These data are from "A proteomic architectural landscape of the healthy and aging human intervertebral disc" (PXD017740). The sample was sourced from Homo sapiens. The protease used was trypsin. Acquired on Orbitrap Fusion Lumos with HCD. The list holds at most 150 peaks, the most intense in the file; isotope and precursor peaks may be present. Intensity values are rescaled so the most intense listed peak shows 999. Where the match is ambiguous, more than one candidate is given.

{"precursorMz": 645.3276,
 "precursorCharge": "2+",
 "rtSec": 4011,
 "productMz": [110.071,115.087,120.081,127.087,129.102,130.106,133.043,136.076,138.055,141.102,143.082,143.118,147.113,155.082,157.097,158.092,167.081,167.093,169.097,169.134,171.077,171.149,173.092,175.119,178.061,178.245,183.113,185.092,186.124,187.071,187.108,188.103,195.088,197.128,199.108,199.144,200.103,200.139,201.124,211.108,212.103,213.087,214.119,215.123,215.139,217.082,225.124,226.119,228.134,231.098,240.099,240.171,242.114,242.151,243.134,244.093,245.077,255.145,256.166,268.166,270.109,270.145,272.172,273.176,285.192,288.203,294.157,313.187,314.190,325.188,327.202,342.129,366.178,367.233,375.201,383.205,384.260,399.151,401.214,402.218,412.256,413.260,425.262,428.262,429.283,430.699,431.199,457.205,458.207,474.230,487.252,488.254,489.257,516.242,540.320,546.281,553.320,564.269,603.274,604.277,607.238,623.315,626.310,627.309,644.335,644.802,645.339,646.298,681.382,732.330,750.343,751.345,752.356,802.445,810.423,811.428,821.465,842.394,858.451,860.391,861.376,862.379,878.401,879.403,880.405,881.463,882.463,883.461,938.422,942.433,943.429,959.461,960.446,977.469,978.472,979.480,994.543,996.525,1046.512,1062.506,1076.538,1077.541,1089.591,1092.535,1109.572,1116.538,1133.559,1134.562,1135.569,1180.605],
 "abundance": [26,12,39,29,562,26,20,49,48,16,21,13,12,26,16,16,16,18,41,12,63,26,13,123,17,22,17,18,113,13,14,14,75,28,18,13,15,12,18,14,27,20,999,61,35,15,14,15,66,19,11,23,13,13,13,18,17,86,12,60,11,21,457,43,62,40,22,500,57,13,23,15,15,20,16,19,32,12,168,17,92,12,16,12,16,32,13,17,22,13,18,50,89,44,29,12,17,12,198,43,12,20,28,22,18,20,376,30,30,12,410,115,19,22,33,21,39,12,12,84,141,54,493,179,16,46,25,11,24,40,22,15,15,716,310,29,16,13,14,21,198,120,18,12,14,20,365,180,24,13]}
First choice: [Carbamidomethyl]-VGVVQFSDEPR (fairly confident, 90%)
PTMs: carbamidomethylation on the N-terminus; Elemental formula: C56H88N16O19; Error: -0.4 ppm; Explained intensity: 76%; Bond coverage: 10 of 10; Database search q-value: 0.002; From protein: Collagen alpha-3(VI) chain (COL6A3, P12111)
What each peak is: 120.08 immonium F | 129.10 a1 | 130.11 a1 iso1 | 157.10 b1 | 158.09 y1-NH3 | 171.15 internal-VV-CO | 175.12 y1 | 186.12 a2 | 199.14 internal-VV | 200.14 internal-VQ-CO | 214.12 b2 | 215.12 b2 iso1 | 217.08 internal-DE-CO | 228.13 internal-VQ | 245.08 internal-DE | 255.15 y2-NH3 | 256.17 internal-GVV | 272.17 y2 | 273.18 y2 iso1 | 285.19 a3 | 313.19 b3 | 314.19 b3 iso1 | 327.20 internal-VVQ | 342.13 internal-DEP | 375.20 internal-VQF | 383.21 y3-H2O | 384.26 a4 | 401.21 y3 | 402.22 y3 iso1 | 412.26 b4 | 413.26 b4 iso1 | 430.70 y7-H2O²⁺ | 431.20 y7-H2O²⁺ iso1 | 516.24 y4 | 540.32 b5 | 603.27 y5 | 604.28 y5 iso1 | 732.33 y6-H2O | 750.34 y6 | 751.35 y6 iso1 | 860.39 y7-H2O | 861.38 y7-NH3 | 862.38 y7-NH3 iso1 | 878.40 y7 | 879.40 y7 iso1 | 880.41 y7 iso2 | 959.46 y8-H2O | 960.45 y8-NH3 | 977.47 y8 | 978.47 y8 iso1 | 979.48 y8 iso2 | 1076.54 y9 | 1077.54 y9 iso1 | 1116.54 y10-NH3 | 1133.56 y10 | 1134.56 y10 iso1 | 1135.57 y10 iso2